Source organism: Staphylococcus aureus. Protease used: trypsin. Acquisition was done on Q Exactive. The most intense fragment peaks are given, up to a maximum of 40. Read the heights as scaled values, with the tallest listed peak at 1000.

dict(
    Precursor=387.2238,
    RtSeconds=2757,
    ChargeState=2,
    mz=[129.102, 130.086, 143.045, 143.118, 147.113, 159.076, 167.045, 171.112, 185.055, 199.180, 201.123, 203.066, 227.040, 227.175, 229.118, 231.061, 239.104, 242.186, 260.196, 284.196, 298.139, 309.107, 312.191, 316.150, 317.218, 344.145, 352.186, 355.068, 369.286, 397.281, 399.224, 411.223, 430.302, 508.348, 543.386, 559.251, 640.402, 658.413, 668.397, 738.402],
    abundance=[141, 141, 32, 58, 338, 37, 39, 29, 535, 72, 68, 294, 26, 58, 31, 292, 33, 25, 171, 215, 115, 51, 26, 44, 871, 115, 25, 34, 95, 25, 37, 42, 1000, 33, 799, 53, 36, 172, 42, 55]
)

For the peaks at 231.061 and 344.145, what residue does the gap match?
The spacing comes out at 113.084. That corresponds to leucine or isoleucine (L/I), residue mass 113.084.

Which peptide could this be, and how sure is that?
1. DDLLGLK [99%]

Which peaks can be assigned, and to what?
ion	m/z
y4	430.302
y3	317.218
y5	543.386
y1	147.113
a2	203.066
b2	231.061
internal LLG	284.196
y6	658.413
y2	260.196
y1-H2O	129.102
y1-NH3	130.086
b3	344.145
internal LL-CO	199.180
internal DL-CO	201.123
internal LG-CO	143.118
internal LL	227.175
a3	316.150
internal DLLG	399.224
y6-H2O	640.402
internal DL	229.118
internal LG	171.112
y2-H2O	242.186
internal LLGL	397.281

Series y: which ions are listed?
y1, y2, y3, y4, y5 and y6.

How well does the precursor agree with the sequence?
Compared with the calculated m/z (387.2238), the error amounts to 0.0 ppm.

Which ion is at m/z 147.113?
m/z 147.113 corresponds to y1, i.e. the last residue (K), charge 1+.

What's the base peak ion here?
The annotation at m/z 430.302 is y4, which stands for the last 4 residues (LGLK), charge 1+.